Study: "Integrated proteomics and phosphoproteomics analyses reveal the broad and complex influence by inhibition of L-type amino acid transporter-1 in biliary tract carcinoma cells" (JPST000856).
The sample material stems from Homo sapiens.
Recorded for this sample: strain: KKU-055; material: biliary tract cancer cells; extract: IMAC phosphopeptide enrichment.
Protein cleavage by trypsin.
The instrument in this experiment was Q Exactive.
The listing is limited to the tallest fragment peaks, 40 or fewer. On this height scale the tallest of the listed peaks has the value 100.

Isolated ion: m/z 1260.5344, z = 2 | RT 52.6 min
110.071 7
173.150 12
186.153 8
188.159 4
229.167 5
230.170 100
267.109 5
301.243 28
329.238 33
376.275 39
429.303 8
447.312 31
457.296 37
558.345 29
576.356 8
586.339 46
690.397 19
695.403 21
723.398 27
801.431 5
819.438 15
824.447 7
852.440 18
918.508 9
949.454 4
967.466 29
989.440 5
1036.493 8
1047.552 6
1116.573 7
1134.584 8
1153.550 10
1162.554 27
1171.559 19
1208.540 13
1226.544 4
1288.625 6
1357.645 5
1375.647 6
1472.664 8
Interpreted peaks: 376.275 (y1), 447.312 (y2), 576.356 (y3), 690.397 (y4), 819.438 (y5), 918.508 (y6), 1047.552 (y7), 329.238 (b1), 457.296 (b2), 586.339 (b3), 723.398 (b4), 852.440 (b5), 967.466 (b6), 801.431 (y5-H2O), 1116.573 (y8-H3PO4), 1288.625 (y10-H3PO4), 949.454 (b6-H2O), 1036.493 (b7-H3PO4), 1208.540 (b9-H3PO4), 301.243 (a1), 429.303 (a2), 558.345 (a3), 695.403 (a4), 824.447 (a5), 267.109 (EH internal), 110.071 (imm H), 230.170 (tag ion)
Peptide call: (tmt)-VQEHEDS(ph)GDS(ph)EVENEAK(tmt)
Chance of being right: 0.99
Modifications: a TMT 6/10/11-plex tag on the N-terminus, phosphorylation on S7, phosphorylation on S10 and a TMT 6/10/11-plex tag on K17
Calculated mass: 2519.0508 Da
Precursor mass error: +1.4 ppm
Share of listed intensity explained: 82%
Neutral mass: 2519.054 Da
Residues the ladder does not order: S7-S10